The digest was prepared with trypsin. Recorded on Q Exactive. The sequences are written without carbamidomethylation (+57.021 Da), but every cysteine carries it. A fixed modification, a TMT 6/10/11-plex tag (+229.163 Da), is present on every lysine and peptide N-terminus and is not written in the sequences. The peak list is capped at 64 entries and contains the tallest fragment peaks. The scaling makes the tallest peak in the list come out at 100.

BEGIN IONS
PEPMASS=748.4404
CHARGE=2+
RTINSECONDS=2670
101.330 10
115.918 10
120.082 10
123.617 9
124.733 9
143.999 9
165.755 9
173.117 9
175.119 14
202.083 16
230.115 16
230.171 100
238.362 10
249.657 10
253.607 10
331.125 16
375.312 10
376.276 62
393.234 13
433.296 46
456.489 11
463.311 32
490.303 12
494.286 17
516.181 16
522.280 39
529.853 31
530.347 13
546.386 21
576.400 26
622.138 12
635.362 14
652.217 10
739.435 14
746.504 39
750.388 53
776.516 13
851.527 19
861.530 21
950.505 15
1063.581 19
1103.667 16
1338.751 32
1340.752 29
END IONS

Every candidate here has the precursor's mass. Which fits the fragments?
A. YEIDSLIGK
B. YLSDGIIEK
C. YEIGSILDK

It is A, YEIDSLIGK. b and y ions that find a matching peak: 12 for A, 3 for B and 6 for C.

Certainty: very high
Labelled peaks:
- 230.171: intact tag
- 376.276: y1
- 393.234: b1
- 433.296: y2
- 494.286: a2
- 522.280: b2
- 546.386: y3
- 635.362: b3
- 739.435: parent-H2O++
- 746.504: y5
- 750.388: b4
- 861.530: y6
- 950.505: b6
- 1063.581: b7
- 1103.667: y8